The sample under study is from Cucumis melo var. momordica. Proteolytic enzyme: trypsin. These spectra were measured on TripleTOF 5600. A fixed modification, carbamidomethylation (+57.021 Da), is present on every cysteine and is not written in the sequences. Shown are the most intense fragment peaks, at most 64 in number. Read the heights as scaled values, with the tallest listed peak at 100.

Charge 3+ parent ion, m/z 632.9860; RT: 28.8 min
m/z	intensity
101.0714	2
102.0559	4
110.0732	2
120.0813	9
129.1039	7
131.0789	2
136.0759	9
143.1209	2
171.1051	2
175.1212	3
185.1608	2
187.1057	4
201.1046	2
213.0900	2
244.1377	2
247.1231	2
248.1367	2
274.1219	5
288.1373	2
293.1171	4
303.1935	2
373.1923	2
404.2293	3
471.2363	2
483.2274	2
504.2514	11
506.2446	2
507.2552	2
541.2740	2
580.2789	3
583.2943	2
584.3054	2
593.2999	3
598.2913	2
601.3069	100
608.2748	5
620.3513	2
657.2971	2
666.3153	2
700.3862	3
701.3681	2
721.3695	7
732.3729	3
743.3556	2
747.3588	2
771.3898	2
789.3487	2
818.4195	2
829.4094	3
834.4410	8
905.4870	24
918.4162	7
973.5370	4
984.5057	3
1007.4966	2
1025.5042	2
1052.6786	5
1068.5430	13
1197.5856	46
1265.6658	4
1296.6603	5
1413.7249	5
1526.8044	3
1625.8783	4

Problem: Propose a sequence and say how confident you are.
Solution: {"DVANAHILAYEVPSANGR": "fairly high"}

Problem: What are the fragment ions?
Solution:
mz,ion
601.31,y6
1197.59,b11
905.49,b9
1068.54,b10
504.25,y5
136.08,imm(Y)
834.44,b8
721.37,b7
1296.66,b12
608.27,b6
187.11,a2
102.06,imm(E)
829.41,y8
175.12,y1
700.39,y7
732.37,b14-NH3++
583.29,y6-H2O
110.07,imm(H)

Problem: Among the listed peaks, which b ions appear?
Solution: b6, b7, b8, b9, b10, b11 and b12.

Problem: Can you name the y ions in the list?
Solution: y1, y5, y6, y7 and y8.

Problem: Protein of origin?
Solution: Cinnamoyl-CoA reductase (E6C27_scaffold206G00700, A0A5A7TE41), residues 560 to 577; the same sequence is also encoded elsewhere (other genes: 1).